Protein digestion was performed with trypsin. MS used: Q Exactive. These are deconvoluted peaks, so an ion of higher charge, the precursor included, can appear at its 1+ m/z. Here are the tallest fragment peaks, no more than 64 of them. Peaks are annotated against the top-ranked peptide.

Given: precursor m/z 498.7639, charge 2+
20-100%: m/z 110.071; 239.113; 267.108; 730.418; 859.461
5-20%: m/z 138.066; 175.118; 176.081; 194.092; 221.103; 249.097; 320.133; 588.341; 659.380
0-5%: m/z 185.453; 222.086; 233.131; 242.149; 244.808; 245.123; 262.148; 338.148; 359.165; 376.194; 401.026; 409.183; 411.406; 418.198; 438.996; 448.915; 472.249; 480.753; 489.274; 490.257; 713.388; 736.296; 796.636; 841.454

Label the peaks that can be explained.
y1 at 175.118, y2 at 262.148, y3 at 376.194, y4 at 489.274, y5 at 588.341, y6 at 659.380, y7 at 730.418, y8 at 859.461, b2 at 267.108, b3 at 338.148, b4 at 409.183, y2-NH3 at 245.123, y3-NH3 at 359.165, y4-NH3 at 472.249, y7-NH3 at 713.388, y8-H2O at 841.454, b2-H2O at 249.097, b3-H2O at 320.133, a2 at 239.113, prec-NH3^2 at 490.257, int(AAV) at 242.149, H immonium at 110.071

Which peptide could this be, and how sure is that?
HEAAVLNSR
Probability: 99%

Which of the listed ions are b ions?
b2, b3 and b4.

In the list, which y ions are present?
y1, y2, y3, y4, y5, y6, y7 and y8.